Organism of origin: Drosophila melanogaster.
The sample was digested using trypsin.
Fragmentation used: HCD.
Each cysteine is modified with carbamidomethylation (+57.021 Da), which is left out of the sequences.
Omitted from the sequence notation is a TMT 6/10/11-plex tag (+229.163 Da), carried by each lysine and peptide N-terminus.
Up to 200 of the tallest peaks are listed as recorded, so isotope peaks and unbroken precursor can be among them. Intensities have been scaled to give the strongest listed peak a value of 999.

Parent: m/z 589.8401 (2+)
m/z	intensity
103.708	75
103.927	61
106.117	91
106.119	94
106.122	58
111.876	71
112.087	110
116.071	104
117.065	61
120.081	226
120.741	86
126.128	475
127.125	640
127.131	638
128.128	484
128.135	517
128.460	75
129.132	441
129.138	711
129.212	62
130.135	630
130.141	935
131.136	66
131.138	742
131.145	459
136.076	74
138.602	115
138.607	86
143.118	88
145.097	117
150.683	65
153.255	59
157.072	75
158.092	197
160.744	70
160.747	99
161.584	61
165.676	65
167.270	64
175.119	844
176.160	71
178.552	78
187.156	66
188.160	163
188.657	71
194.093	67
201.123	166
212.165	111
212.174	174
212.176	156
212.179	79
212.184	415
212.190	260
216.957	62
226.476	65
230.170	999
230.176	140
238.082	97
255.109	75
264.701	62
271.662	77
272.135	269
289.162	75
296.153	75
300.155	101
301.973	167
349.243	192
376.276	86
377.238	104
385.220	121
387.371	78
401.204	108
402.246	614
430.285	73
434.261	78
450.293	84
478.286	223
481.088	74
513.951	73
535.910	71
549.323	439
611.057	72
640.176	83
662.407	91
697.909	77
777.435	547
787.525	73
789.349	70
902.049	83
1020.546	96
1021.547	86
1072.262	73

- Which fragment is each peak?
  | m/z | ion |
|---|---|
| 175.119 | y_1 +R |
| 289.162 | y_2 +N |
| 402.246 | y_3 +I |
| 377.238 | b_1 +F |
| 478.286 | b_2 +T |
| 549.323 | b_3 +A |
| 662.407 | b_4 +L |
| 777.435 | b_5 +D |
| 158.092 | y_1-17 |
| 272.135 | y_2-17 |
| 385.220 | y_3-17 |
| 349.243 | a_1 |
| 450.293 | a_2 |
| 300.155 | ALD internal |
| 401.204 | TALD internal |
| 112.087 | imm R-17 |
| 120.081 | imm F |
| 230.170 | tag ion |
| 126.128 | reporter ion |
| 127.125 | reporter ion |
| 127.131 | reporter ion |
| 128.128 | reporter ion |
| 128.135 | reporter ion |
| 129.132 | reporter ion |
| 129.138 | reporter ion |
| 130.135 | reporter ion |
| 130.141 | reporter ion |
| 131.136 | reporter ion |
| 131.138 | reporter ion |
| 131.145 | reporter ion |

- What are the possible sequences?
  FTALDINR
P(correct): 0.99
Not ruled out: n/a

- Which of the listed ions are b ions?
  b1, b2, b3, b4 and b5.